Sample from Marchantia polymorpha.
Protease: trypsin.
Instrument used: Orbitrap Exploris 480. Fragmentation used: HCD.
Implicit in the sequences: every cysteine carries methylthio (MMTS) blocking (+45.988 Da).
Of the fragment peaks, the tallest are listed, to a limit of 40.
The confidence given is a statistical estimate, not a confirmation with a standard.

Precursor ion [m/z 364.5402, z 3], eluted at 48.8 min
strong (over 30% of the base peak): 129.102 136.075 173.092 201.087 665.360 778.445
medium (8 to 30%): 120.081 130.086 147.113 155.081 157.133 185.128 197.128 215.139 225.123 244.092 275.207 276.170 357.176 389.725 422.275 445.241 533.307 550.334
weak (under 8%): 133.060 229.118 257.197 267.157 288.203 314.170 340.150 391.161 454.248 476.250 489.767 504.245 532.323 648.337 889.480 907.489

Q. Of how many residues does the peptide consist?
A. 9 amino acid residues.

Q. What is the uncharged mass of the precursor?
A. Applying (m/z − 1.00728) × 3 yields 1090.599 Da.

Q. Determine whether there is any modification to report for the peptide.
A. Negative.

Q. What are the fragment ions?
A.
immonium F: 120.081
y1-18: 129.102
y1-17: 130.086
y1: 147.113
a2: 157.133
b2: 185.128
y2-18: 257.197
y4-17^2+: 267.157
y2: 275.207
b3: 314.170
internal-LDQ: 357.176
y6^2+: 389.725
internal-DQF: 391.161
y3: 422.275
y7-18^2+: 445.241
y7^2+: 454.248
y8^2+: 489.767
internal-LDQF: 504.245
y4-18: 532.323
y4-17: 533.307
y4: 550.334
y5-17: 648.337
y5: 665.360
y6: 778.445
y7-18: 889.480
y7: 907.489

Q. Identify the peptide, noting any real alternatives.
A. IAELDQFKK
Conf.: confident, 99%

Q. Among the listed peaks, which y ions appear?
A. y1, y2, y3, y4, y5, y6, y7 and y8.

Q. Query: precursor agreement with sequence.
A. Error in ppm: -3.2 (calculated m/z 364.5414).

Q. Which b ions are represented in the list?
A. b2 and b3.